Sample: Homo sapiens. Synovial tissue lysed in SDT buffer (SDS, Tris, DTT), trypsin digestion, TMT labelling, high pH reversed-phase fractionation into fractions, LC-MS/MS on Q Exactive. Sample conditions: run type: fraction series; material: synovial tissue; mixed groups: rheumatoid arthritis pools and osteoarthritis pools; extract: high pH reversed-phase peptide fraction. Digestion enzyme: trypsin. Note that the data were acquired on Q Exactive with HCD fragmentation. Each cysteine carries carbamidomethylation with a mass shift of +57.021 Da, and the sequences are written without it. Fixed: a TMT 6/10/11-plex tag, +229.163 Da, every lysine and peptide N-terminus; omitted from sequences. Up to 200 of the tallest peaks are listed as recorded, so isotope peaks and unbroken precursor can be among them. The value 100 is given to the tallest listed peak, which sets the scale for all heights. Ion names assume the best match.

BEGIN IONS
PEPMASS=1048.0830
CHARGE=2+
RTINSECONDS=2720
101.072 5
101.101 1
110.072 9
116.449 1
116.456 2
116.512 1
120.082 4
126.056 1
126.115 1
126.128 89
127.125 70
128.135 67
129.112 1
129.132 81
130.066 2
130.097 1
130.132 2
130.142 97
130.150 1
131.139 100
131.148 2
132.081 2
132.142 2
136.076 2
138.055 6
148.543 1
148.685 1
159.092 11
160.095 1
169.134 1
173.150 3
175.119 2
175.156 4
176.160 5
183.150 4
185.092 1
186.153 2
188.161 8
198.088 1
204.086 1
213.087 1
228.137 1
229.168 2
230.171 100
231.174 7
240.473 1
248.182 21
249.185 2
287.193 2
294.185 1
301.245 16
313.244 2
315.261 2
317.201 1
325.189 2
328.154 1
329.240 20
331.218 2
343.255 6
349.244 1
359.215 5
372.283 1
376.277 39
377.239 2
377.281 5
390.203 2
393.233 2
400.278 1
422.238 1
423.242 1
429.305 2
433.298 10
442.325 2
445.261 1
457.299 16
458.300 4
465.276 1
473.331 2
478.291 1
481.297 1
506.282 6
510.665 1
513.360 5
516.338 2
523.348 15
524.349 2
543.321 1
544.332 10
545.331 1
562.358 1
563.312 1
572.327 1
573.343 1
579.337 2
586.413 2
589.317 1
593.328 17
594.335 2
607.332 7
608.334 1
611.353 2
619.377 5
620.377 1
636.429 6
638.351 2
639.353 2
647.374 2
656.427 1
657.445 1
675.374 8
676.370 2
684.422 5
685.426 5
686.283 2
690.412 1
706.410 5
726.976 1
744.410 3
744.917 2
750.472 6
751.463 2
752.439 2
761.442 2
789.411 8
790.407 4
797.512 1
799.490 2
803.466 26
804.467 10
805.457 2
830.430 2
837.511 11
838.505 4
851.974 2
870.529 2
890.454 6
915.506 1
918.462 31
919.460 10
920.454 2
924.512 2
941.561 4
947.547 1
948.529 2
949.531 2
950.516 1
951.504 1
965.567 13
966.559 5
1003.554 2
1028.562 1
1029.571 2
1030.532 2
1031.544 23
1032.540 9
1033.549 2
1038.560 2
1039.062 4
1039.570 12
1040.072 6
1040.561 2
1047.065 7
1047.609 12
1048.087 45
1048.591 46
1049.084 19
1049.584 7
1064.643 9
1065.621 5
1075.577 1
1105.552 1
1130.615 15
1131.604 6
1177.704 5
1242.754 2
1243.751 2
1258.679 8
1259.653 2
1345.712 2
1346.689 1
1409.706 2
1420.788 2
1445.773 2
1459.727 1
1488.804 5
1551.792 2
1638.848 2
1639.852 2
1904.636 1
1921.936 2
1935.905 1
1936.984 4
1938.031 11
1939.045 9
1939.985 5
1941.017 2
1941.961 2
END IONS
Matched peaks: y1 376.277, y2 523.348, y3 636.429, y4 750.472, y5 837.511, y6 965.567, y7 1064.643, y8 1177.704, y10 1420.788, y12 1638.848, b1 329.240, b2 457.299, b3 544.332, b4 675.374, b5 789.411, b6 918.462, b7 1031.544, b8 1130.615, b9 1258.679, b10 1345.712, b11 1459.727, y6-H2O 947.547, y6-NH3 948.529, a1 301.245, a2 429.305, a3 516.338, a4 647.374, a7 1003.554, parent-NH3^2 1039.570, parent^2 1048.087, internal VQ 228.137, Imm-Q 101.072, Imm-F 120.082, intact tag 230.171, reporter ion 126.128, reporter ion 127.125, reporter ion 128.135, reporter ion 129.132, reporter ion 130.132, reporter ion 130.142, reporter ion 131.139, reporter ion 131.148, reporter ion+i 132.142, intact tag+i 231.174, y1+i 377.281, b2+i 458.300, y2+i 524.349, b3+i 545.331, b6+i 919.460, y6-NH3+i 949.531, b7+i 1032.540, b7+2i 1033.549, parent-NH3^2+i 1040.072, parent^2+i 1048.591, parent^2+2i 1049.084, parent^2+3i 1049.584, y12+i 1639.852
Plausible peptides:
1. VQSMNEIVQSNLFK - probable
PTMs: only the fixed ones
Elemental formula: C87[13C]8H157N21[15N]2O27S
Precursor error: -1.7 ppm
Share of listed intensity explained: 71%
Bonds covered: 13 of 13
Protein match: Dedicator of cytokinesis protein 2 (DOCK2, Q92608)
Position in protein: 836-849
Species: Homo sapiens